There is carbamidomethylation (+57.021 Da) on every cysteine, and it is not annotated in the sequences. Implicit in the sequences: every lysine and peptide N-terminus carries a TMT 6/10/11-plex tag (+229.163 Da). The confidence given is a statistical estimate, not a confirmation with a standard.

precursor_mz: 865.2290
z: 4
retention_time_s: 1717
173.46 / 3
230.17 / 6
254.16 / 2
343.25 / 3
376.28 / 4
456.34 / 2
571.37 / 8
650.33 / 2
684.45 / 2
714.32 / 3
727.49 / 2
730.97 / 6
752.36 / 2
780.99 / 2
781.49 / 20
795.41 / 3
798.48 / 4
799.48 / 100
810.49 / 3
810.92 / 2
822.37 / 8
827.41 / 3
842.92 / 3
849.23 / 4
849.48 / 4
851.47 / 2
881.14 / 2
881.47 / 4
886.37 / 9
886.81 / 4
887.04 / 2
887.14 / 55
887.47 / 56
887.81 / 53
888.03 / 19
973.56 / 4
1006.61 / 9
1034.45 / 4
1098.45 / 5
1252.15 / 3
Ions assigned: y1 +K at 376.28; y5 at 810.49; y7 +PV at 1006.61; y9²⁺ +PK at 730.97; y10²⁺ +T at 781.49; y14²⁺ at 973.56; y20³⁺ at 887.14; b1 +L at 343.25; b2 +L at 456.34; b3 +D at 571.37; b4 +L at 684.45; b5 +D at 799.48; b13²⁺ at 842.92; prec-CH4SO⁴⁺ at 849.23; internal-PR at 254.16; internal-PRPTM[+15.9949]D at 714.32; cleaved tag at 230.17; prec-CH4SO⁴⁺ iso1 at 849.48
Candidate sequences:
- LLDLDPRPTM[+15.9949]DGDPDTPKPVSFTVK	99%
Chemical formula: C146[13C]12H256N33[15N]3O47S; Matched intensity: 55%; Bonds covered: 12 of 24; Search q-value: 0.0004; Protein match: Cathelicidin antimicrobial peptide (CAMP, P49913); Protein positions: 58-82; Observed mass: 3456.887 Da; Residues the ladder does not order: P6-D11, G12-D13, P14-D15, P17-K18, P19-V20, S21-V24

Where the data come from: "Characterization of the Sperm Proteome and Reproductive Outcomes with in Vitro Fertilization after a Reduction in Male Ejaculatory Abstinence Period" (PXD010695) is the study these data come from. Sample origin: Homo sapiens. Conditions of this sample: material: sperm from semen; clinical group: normal. Peptides were produced with trypsin as the protease. MS2 spectra: HCD, acquired on Orbitrap Fusion.